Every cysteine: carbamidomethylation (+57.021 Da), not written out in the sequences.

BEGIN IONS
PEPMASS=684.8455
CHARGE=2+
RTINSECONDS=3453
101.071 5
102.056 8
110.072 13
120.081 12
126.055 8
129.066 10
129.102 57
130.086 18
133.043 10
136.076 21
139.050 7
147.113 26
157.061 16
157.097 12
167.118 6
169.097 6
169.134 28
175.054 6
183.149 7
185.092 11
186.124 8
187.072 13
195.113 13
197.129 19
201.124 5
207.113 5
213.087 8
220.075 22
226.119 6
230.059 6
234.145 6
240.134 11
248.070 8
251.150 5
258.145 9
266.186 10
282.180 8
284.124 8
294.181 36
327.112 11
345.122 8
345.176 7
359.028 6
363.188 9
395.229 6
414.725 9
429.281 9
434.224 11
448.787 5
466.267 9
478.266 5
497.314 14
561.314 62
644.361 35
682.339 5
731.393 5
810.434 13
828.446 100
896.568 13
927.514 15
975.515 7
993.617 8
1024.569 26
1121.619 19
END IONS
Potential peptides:
  CSPPVPSPLASEK (confidence 99%)
Formula: C59H97N15O20S | Theoretical neutral mass: 1367.6755 Da | Precursor mass error: +0.7 ppm
Fragment assignments:
mz,ion
147.113,y1
363.188,y3
434.224,y4
644.361,y6
731.393,y7
828.446,y8
414.725,y8^2+
927.514,y9
1024.569,y10
1121.619,y11
561.314,y11^2+
248.070,b2
345.122,b3
129.102,y1-H2O
130.086,y1-NH3
258.145,y2-H2O
345.176,y3-H2O
810.434,y8-H2O
230.059,b2-H2O
327.112,b3-H2O
133.043,a1
220.075,a2
157.097,SP-CO internal
167.118,PP-CO internal
169.134,PV-CO internal
185.092,SP internal
195.113,PP internal
197.129,PV internal
282.180,PLA internal
294.181,PPV internal
395.229,PSPL internal
466.267,PSPLA internal
478.266,PPVPS internal
102.056,imm. E

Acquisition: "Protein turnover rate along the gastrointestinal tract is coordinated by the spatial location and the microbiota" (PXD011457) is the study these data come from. The sample originates from Mus musculus. Sample details: fraction: SAX fraction pH 11. Protease: trypsin. MS2 fragmentation method: HCD.